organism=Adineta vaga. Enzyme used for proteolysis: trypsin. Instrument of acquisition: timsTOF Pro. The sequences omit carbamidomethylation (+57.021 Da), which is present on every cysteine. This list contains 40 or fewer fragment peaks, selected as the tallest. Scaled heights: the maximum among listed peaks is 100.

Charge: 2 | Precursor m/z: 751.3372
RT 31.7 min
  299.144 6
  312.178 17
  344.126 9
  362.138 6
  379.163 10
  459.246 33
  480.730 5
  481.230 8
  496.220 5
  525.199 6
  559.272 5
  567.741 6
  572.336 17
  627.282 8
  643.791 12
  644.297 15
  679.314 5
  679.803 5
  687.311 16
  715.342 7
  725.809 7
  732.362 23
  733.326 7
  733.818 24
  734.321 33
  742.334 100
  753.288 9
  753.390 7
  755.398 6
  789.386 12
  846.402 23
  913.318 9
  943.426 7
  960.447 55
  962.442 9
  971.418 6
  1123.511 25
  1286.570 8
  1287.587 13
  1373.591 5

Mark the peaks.
- y2, 312.18
- b3-NH3, 362.14
- b3, 379.16
- y3, 459.25
- y7++, 480.73
- b4-NH3, 525.20
- y4, 572.34
- y9++, 643.79
- y9++ M+1, 644.30
- y10++, 687.31
- y5-NH3, 715.34
- y5, 732.36
- precursor-H2O++, 742.33
- b6-NH3, 753.29
- y6, 846.40
- b7-NH3, 913.32
- y7-NH3, 943.43
- y7, 960.45
- y8, 1123.51
- y9, 1286.57
- y10, 1373.59

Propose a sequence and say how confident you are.
QSYYNNCIFHR
Confidence: 0.99

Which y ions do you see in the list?
y2, y3, y4, y5, y6, y7, y8, y9 and y10.

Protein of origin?
peptidylprolyl isomerase (XAT740_LOCUS48120, A0A816B080, Adineta ricciae), residues 569 to 579 (not unique: other genes encoding it, 4).

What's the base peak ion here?
mz=742.334; ion=precursor-H2O++; description=the whole peptide after loss of water

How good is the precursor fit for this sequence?
Calculated m/z 751.3357 implies an error of +2.0 ppm.